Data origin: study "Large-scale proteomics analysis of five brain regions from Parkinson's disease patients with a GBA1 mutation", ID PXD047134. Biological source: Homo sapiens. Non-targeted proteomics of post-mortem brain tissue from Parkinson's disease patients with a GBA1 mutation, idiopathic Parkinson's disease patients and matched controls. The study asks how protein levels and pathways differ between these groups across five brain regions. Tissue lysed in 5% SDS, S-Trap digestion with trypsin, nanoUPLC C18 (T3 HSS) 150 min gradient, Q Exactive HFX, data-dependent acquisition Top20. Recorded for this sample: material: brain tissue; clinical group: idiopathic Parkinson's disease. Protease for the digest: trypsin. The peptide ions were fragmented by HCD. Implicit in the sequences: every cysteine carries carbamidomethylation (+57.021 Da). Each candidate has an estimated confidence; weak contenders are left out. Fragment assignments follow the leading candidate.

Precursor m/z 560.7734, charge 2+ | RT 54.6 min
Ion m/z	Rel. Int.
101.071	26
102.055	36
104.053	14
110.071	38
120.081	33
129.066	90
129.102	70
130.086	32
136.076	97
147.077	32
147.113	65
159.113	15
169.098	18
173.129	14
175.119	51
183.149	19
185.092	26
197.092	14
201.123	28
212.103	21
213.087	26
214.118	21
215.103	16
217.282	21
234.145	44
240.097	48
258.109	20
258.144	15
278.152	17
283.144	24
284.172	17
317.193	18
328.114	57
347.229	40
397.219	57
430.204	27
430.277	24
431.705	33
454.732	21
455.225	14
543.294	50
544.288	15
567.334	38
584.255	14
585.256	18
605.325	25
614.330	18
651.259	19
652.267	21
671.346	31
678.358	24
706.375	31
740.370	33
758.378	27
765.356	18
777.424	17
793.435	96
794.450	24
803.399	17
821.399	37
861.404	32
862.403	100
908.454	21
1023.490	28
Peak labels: 175.119 y1 +R, 317.193 y3 +AA, 430.277 y4 +L, 567.334 y5 +H, 284.172 y5^2, 793.435 y7 +PE, 397.219 y7^2, 908.454 y8 +D, 454.732 y8^2, 1023.490 y9 +D, 213.087 b2 +PD, 328.114 b3 +D, 185.092 a2, 102.055 E immonium, 110.071 H immonium
Peptide: PDDPEHLAAR, probability 99%
Modified residues: none
Calculated mass: 1119.5309 Da
Matched intensity: 27%
Protein: Lambda-crystallin homolog (CRYL1, Q9Y2S2)
Residues: 289-298
Protein's organism: Homo sapiens
Termini: one end was not made by the enzyme
Residues the ladder does not order: P4-E5